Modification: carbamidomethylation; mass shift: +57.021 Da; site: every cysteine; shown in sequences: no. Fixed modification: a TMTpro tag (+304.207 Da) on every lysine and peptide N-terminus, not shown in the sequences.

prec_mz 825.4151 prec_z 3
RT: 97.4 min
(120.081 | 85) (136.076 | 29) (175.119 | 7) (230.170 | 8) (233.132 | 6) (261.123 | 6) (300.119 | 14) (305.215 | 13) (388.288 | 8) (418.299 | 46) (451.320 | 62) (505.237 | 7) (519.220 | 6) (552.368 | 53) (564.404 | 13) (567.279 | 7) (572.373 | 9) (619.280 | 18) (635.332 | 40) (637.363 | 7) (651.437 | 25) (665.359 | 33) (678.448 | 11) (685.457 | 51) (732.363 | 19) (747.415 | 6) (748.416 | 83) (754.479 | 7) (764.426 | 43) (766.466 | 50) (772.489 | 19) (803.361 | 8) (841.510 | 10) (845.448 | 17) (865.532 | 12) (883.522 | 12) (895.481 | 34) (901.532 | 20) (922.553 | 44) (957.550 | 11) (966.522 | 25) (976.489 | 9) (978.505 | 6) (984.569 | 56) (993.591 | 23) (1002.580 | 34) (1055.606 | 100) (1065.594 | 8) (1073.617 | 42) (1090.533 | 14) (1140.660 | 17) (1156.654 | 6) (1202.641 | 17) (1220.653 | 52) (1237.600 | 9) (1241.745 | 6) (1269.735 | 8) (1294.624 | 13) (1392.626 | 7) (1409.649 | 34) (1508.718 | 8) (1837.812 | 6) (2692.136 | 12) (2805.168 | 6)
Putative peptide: GDSALFAVN(+0.98)GFNMLINGGSER (very strong, 99%)
Calculated mass: 2473.2232 Da; Mass error: +0.1 ppm; Share of listed intensity explained: 30%; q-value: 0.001; Source protein: Microtubule-associated protein 1B (Map1b, P15205); Position in protein: 270-290; Species: Rattus norvegicus; Order taken from the database: G1-A4, G17-E20
Fragment ions: 175.119 -> y1 | 505.237 -> y5 | 619.280 -> y6 | 732.363 -> y7 | 845.448 -> y8 | 976.489 -> y9 | 1090.533 -> y10 | 1237.600 -> y11 | 1294.624 -> y12 | 1409.649 -> y13 | 1508.718 -> y14 | 635.332 -> b4 | 748.416 -> b5 | 895.481 -> b6 | 966.522 -> b7 | 1065.594 -> b8 | 1392.626 -> y13-NH3 | 120.081 -> immonium F | 305.215 -> cleaved tag

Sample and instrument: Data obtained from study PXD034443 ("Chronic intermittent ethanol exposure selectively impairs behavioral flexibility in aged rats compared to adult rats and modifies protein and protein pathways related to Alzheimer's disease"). This sample is of Rattus norvegicus origin. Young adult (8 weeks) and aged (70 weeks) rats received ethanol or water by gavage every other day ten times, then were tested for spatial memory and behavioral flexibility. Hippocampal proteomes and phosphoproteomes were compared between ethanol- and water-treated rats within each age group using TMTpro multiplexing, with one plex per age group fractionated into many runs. The peptides result from digestion with trypsin. MS instrument: Q Exactive HF.